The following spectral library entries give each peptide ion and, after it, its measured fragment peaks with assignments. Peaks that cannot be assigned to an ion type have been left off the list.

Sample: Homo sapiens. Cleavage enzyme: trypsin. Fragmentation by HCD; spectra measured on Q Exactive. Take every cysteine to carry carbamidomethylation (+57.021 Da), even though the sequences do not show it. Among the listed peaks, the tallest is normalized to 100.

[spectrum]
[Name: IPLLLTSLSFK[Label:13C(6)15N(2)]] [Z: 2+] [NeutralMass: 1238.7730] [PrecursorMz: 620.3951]
mz | intensity | assignment
120.081 | 13 | imm. F
137.116 | 10 | y1-H2O
155.127 | 11 | y1
173.128 | 4 | int(SL-CO)
183.149 | 100 | a2
199.181 | 10 | int(LL-CO)
201.122 | 1 | int(SL)
211.144 | 87 | b2
227.176 | 9 | int(LL)
284.186 | 2 | y2-H2O
302.196 | 11 | y2
324.228 | 42 | b3
389.228 | 21 | y3
409.318 | 7 | a4
415.255 | 1 | int(LLTS)
437.312 | 10 | b4
502.306 | 5 | y4
563.850 | 13 | y10++
589.343 | 15 | y5
690.391 | 33 | y6
785.457 | 2 | y7-H2O
803.474 | 39 | y7
898.547 | 2 | y8-H2O
916.556 | 54 | y8
1011.630 | 2 | y9-H2O
1029.640 | 28 | y9
1126.692 | 13 | y10
P(correct): 99%